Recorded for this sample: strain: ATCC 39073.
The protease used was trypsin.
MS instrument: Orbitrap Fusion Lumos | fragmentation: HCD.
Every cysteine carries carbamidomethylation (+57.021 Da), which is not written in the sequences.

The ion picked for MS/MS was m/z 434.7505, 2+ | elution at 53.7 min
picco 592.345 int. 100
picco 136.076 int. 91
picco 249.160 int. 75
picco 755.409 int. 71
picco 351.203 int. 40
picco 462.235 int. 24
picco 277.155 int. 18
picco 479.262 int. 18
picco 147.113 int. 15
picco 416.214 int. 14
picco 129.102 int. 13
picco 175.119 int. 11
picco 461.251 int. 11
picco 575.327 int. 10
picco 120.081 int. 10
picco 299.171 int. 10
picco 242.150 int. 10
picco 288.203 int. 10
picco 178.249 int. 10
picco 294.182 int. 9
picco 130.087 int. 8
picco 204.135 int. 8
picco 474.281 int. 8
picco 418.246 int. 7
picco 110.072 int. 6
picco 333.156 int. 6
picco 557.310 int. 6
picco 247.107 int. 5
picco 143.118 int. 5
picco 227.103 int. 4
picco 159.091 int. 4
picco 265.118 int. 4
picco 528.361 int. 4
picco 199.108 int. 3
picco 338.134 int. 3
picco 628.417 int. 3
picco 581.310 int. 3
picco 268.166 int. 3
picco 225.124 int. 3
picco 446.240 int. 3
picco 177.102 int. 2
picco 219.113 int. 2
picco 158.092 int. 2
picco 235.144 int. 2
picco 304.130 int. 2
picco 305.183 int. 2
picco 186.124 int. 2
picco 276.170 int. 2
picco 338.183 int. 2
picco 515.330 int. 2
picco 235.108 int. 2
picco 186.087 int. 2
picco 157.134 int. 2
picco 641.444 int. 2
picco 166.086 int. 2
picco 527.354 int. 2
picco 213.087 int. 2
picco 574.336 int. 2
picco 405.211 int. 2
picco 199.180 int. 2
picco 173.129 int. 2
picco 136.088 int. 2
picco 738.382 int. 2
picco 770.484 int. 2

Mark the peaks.
592.345 → y5
136.076 → immonium Y
249.160 → a2
755.409 → y6
351.203 → y3
462.235 → y4-NH3
277.155 → b2
479.262 → y4
147.113 → y1
129.102 → y1-H2O
461.251 → y4-H2O
120.081 → immonium F
299.171 → internal LQG
242.150 → internal LQ
294.182 → y2
130.087 → y1-NH3
333.156 → internal QGF
557.310 → b5-H2O
446.240 → internal LQGF
158.092 → internal QG-CO
276.170 → y2-H2O
186.087 → internal QG
405.211 → internal YLQ
738.382 → y6-NH3

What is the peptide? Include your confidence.
LYLQGFK - 99%